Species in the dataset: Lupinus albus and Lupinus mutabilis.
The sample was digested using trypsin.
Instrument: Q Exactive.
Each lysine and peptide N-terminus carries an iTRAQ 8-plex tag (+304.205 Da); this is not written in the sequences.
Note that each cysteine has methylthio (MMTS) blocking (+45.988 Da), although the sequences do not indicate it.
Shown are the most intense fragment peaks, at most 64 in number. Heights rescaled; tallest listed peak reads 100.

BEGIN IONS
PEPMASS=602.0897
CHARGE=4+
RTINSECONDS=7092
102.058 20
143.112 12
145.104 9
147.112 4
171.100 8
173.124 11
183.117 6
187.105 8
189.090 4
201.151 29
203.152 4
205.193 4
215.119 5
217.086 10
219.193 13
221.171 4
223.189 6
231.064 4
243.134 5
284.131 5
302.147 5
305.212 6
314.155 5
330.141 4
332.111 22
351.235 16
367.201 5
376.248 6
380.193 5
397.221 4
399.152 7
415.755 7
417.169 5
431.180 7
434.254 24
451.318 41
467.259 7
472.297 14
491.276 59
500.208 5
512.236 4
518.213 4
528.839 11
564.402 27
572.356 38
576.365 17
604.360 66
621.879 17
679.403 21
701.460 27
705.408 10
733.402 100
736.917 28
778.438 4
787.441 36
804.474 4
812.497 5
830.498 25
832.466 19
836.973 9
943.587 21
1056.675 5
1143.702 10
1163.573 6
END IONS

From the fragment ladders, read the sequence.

In neutral form, the 4+ precursor at m/z 602.0897 has a mass of 2404.330 Da.

y series | from C-terminus | start H2O + H+ (19.018):
y1 451.318: +432.300 = K(+304.21)
y2 564.402: +113.084 = L/I
y3 701.460: +137.058 = H
y4 830.498: +129.038 = E
y5 943.587: +113.089 = L/I
y6 1056.675: +113.088 = L/I
y7 1143.702: +87.027 = S
Going from the last y ion to the whole peptide (MH+): 1261.63 = an unassigned stretch

b ions, from the N-terminus, starting at a proton (1.007):
b1 434.254: +433.247 = E with the terminal +304.21
b2 491.276: +57.022 = G
b3 604.360: +113.084 = L/I
b4 733.402: +129.042 = E
b5 832.466: +99.064 = V
b ion 1163.573: +331.107 = an unassigned stretch

The complement of y 1143.702 lies 99.07 from b 1163.573: V

What the steps support is EGLEV[331.107]VSLLEHLK; they leave the rest open. Read L as L or I.

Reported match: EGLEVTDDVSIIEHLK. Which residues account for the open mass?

TDD accounts for the 331.107 gap (calc. 331.102).
Peptide mass: 2404.331 Da (calculated).

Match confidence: 0.99
Ions assigned:
| m/z | ion |
|---|---|
| 243.134 | internal LE |
| 305.212 | tag ion |
| 332.111 | internal TDD |
| 351.235 | y3++ |
| 380.193 | internal IEH |
| 415.755 | y4++ |
| 434.254 | b1 |
| 451.318 | y1 |
| 472.297 | y5++ |
| 491.276 | b2 |
| 528.839 | y6++ |
| 564.402 | y2 |
| 572.356 | y7++ |
| 576.365 | a3 |
| 604.360 | b3 |
| 679.403 | y9++ |
| 701.460 | y3 |
| 705.408 | a4 |
| 733.402 | b4 |
| 736.917 | y10++ |
| 778.438 | y11-H2O++ |
| 787.441 | y11++ |
| 804.474 | a5 |
| 812.497 | y4-H2O |
| 830.498 | y4 |
| 832.466 | b5 |
| 836.973 | y12++ |
| 943.587 | y5 |
| 1056.675 | y6 |
| 1143.702 | y7 |
| 1163.573 | b8 |